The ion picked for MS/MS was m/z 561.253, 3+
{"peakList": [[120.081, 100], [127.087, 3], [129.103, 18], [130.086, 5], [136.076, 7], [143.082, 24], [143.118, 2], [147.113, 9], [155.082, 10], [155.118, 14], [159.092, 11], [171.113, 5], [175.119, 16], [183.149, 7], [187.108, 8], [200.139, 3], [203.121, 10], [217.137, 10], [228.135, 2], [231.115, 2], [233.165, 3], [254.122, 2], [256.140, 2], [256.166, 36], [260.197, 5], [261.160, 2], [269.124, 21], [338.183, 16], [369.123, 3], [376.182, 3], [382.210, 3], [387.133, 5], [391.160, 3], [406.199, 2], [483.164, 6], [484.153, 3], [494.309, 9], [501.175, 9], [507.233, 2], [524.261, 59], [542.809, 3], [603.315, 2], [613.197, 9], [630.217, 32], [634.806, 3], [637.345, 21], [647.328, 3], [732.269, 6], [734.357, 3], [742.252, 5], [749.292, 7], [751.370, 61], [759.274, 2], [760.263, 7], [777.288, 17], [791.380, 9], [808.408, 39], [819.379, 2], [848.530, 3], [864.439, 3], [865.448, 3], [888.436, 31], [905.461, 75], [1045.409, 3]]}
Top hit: C(+39.99)DKNEFPGNLWYR (0.70) / anything else (0.30)
Observed mass: 1680.737 Da
Peak assignments: imm(F) 120.08, internal-PG-CO 127.09, imm(Y) 136.08, internal-PG 155.08, imm(W) 159.09, y1 175.12, internal-NL-CO 200.14, internal-NL 228.14, y3-NH3++ 254.12, internal-PGN 269.12, y2 338.18, b3-H2O 369.12, internal-PGNL 382.21, b3 387.13, internal-NEF 391.16, b4-H2O 483.16, b4-NH3 484.15, b4 501.18, y3-NH3 507.23, y3 524.26, b5-NH3 613.20, b5 630.22, y4 637.35, y5-NH3 734.36, a6 749.29, b6-H2O 759.27, b6-NH3 760.26, b6 777.29, y6-NH3 791.38, y6 808.41, y7-NH3 888.44, y7 905.46, b9 1045.41

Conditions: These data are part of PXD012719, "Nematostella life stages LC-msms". This sample is of Nematostella vectensis origin. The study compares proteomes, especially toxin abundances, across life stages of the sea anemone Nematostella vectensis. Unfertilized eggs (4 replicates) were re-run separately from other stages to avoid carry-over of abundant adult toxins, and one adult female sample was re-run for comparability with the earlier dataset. Proteins were cut into peptides with trypsin. The spectra were recorded on Q Exactive. Fragments with a clear isotope pattern were recalculated as singly charged ions.